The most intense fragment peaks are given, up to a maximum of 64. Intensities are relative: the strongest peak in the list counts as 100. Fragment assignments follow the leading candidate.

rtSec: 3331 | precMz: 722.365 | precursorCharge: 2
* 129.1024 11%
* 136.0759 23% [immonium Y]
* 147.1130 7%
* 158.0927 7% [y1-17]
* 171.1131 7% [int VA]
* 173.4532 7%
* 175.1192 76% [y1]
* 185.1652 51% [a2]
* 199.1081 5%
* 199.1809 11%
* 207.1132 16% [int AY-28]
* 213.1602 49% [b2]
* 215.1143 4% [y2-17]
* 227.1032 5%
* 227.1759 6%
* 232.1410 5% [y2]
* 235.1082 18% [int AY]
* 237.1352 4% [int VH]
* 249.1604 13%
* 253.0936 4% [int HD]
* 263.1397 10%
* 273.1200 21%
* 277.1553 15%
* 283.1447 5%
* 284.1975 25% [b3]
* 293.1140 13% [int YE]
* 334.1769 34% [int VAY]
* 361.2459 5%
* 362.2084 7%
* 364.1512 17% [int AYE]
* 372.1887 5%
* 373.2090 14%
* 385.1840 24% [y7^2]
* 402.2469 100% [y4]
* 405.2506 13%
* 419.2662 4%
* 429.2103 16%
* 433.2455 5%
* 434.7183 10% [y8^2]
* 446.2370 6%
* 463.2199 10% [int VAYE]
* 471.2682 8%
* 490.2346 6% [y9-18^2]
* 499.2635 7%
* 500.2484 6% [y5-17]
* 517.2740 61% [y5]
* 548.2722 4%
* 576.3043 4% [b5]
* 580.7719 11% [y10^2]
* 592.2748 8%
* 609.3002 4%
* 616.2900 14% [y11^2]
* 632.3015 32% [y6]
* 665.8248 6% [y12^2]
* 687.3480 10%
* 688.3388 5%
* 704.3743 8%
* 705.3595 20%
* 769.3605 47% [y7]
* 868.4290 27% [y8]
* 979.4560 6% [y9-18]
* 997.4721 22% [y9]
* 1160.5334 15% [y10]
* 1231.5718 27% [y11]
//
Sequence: IVAYEVHDN[Deamidated]GIGR
Assignment confidence: confident, 99%
Chemical formula: C63H98N18O21
Monoisotopic mass: 1442.7154 Da
Source protein: Alkyl hydroperoxide reductase C (ahpC, D5RDF0)
Location: 133-145
Observed mass: 1442.715 Da

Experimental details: The analysed material came from Fusobacterium nucleatum subsp. nucleatum ATCC 23726. The sample: strain: ATCC 23726; material: cells; genome: NZ_CP028109.1. Proteins were cut into peptides with trypsin. Fragmentation by HCD; spectra measured on Orbitrap Fusion.